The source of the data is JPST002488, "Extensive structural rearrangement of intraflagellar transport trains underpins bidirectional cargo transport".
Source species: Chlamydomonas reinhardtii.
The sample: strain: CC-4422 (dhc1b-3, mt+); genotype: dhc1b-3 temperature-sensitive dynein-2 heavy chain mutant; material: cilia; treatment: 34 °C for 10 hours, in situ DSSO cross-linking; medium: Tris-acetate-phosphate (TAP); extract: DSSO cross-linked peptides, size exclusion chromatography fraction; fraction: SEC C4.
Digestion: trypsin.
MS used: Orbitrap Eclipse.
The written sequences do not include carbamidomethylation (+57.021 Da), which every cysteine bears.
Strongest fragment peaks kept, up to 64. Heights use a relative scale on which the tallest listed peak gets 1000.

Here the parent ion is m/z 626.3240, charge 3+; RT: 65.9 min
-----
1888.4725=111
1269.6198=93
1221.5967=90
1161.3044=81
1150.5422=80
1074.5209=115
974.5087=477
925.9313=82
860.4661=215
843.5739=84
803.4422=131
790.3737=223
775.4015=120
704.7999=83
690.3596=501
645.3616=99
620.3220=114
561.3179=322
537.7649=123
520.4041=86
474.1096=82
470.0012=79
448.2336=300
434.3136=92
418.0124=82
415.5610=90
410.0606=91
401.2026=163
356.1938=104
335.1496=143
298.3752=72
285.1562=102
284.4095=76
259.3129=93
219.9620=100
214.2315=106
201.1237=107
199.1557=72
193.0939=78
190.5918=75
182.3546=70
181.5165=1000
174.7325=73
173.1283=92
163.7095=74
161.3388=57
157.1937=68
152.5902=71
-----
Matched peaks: 335.1496 = y2 +CR | 448.2336 = y3 +I | 561.3179 = y4 +L | 690.3596 = y5 +E | 803.4422 = y6 +L | 860.4661 = y7 +G | 974.5087 = y8 +N | 201.1237 = b2 +VT | 401.2026 = b4 +AE | 790.3737 = b7 +FNQ | 1074.5209 = b10 +ING | 173.1283 = a2 | 620.3220 = precursor-H2O^3 | 285.1562 = internal-ING | 356.1938 = internal-NQI
Best hit: VTAEFNQINGLELICR
Probability correct: 99%
Chemical formula: C81H133N23O26S
Calculated mass: 1875.9513 Da
Intensity explained: 45%
Backbone bonds with an ion: 10 of 15
Organism: Chlamydomonas reinhardtii
Order not shown by the fragments: V1-T2, A3-E4, F5-Q7, C15-R16